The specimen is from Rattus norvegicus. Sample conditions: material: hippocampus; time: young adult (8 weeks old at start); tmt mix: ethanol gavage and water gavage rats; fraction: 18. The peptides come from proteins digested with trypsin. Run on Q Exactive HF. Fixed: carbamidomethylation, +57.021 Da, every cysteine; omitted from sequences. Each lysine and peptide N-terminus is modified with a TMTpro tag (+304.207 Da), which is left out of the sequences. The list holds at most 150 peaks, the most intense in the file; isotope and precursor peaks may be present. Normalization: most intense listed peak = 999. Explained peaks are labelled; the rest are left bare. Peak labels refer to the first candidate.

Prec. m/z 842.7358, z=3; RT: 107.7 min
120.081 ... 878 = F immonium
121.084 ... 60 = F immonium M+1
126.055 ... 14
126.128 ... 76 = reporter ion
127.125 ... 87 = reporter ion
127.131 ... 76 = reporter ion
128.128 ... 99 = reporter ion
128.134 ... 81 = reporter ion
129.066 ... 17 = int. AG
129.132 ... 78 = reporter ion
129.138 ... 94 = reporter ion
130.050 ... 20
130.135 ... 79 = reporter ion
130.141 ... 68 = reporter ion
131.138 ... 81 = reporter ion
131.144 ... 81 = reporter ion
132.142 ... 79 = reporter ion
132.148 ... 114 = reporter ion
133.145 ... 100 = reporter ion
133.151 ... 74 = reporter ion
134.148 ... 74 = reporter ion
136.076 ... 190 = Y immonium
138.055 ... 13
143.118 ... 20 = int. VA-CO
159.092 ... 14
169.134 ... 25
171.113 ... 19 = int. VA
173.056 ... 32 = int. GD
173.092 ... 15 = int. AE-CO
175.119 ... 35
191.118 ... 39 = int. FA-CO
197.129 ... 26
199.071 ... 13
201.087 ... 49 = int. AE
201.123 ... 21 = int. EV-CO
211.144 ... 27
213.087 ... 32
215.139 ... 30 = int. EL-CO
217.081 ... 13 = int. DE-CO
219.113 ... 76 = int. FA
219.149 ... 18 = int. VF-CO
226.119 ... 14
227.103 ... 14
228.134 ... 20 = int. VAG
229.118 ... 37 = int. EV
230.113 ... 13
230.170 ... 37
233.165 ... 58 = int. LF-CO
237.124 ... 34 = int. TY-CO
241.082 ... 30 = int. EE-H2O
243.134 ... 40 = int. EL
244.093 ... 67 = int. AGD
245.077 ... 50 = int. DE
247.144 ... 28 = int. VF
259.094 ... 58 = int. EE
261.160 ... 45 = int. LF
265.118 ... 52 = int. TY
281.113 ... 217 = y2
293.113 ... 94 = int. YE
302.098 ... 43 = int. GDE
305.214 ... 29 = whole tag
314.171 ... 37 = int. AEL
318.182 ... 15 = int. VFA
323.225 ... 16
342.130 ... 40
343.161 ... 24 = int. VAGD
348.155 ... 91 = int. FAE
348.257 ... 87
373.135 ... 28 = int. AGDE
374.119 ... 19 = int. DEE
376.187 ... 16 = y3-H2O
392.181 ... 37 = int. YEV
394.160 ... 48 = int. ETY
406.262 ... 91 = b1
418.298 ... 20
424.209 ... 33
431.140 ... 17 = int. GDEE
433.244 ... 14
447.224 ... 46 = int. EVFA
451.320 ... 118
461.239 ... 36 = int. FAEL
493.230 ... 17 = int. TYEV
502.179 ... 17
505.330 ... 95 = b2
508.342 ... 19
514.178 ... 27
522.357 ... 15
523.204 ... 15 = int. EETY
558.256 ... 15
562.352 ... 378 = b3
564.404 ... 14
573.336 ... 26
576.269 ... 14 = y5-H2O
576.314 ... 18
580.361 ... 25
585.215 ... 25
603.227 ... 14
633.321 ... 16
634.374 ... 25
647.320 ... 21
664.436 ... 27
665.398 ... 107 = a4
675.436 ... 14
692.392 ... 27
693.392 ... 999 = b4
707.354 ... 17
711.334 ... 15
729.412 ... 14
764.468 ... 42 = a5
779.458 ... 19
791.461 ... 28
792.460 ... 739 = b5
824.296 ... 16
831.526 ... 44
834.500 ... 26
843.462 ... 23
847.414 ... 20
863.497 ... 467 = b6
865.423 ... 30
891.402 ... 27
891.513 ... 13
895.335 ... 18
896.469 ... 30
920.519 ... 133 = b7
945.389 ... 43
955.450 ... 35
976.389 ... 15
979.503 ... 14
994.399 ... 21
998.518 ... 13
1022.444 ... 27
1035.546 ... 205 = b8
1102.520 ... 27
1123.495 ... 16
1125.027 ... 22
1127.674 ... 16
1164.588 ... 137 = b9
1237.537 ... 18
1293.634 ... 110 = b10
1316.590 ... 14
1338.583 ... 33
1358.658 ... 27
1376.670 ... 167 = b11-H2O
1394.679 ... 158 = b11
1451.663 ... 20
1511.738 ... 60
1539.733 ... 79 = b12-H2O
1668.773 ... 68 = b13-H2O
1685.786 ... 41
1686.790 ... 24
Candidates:
  TVGMVAGDEETYEVFAELFD (99%)
Chemical formula: C107[13C]7H169N21[15N]2O39S
Monoisotopic mass: 2525.1844 Da
Error: +0.5 ppm
Share of listed intensity explained: 82%
Neutral mass: 2525.186 Da
Termini: one end was not made by the enzyme